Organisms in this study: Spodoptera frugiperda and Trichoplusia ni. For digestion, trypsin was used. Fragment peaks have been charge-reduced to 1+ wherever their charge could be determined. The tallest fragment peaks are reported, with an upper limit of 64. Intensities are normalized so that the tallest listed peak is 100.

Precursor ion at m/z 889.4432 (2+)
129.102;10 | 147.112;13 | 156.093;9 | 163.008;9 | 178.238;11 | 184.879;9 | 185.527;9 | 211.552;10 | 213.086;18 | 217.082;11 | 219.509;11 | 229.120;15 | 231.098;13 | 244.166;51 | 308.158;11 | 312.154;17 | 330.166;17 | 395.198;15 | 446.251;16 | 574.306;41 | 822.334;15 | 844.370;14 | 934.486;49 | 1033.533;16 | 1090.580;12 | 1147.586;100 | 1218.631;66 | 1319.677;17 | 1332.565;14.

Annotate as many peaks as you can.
{"y1": 147.112, "y2": 244.166, "y4": 446.251, "y5": 574.306, "y8": 934.486, "y9": 1033.533, "y10": 1090.580, "y11": 1147.586, "y12": 1218.631, "y13": 1319.677, "b2": 231.098, "y1-H2O": 129.102, "b2-H2O": 213.086, "int DT": 217.082, "int ID": 229.120, "int TID-H2O": 312.154, "int TID": 330.166}

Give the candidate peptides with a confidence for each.
ETIDTAGGVFNVQMAPK 99%

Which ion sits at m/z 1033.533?
You are looking at y9 at m/z 1033.533, which corresponds to the last 9 residues (VFNVQMAPK), charge 1+.